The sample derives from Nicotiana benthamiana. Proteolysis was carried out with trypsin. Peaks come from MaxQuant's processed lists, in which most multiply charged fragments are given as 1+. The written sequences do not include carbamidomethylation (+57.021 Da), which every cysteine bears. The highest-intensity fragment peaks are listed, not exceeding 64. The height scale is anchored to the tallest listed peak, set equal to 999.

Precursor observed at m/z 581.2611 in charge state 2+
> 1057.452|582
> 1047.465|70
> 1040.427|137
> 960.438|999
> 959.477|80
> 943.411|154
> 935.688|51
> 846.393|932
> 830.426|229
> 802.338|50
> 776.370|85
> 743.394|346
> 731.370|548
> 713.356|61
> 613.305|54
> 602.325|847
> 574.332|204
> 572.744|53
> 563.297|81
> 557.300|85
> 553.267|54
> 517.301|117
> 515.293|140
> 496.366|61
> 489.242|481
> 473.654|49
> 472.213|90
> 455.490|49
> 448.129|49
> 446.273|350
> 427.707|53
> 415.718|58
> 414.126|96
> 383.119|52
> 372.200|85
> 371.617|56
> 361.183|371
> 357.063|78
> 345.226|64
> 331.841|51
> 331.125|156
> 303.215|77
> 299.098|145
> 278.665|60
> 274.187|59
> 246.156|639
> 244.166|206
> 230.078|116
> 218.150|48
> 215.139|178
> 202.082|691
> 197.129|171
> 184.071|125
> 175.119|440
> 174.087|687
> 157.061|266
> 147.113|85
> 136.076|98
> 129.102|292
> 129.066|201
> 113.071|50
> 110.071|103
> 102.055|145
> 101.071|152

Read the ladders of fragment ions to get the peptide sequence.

A neutral mass of 1160.508 Da follows from the precursor at m/z 581.2611 with charge 2+.

Here is the y series, read from the C-terminus and starting from water plus a proton (19.018):
y1 175.119: +156.101 = R
y2 246.156: +71.037 = A
y3 361.183: +115.027 = D
y4 489.242: +128.059 = Q
y5 602.325: +113.083 = L/I
y6 731.370: +129.045 = E
y7 846.393: +115.023 = D
y8 960.438: +114.045 = N
y9 1047.465: +87.027 = S
The last y ion falls 114.05 short of MH+, which corresponds to N

For the matched peptide, NSNDELQDAR, the calculated mass is 1160.506 Da. Caveat: nothing in these steps tells L from I.

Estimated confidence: almost certain, 99%
Peak labels:
  101.07 immonium Q
  102.06 immonium E
  174.09 a2
  175.12 y1
  184.07 b2-H2O
  202.08 b2
  230.08 internal-ND
  246.16 y2
  299.10 b3-NH3
  361.18 y3
  414.13 b4-NH3
  472.21 y4-NH3
  489.24 y4
  572.74 parent-NH3 2+
  602.33 y5
  713.36 y6-H2O
  731.37 y6
  846.39 y7
  943.41 y8-NH3
  960.44 y8
  1047.47 y9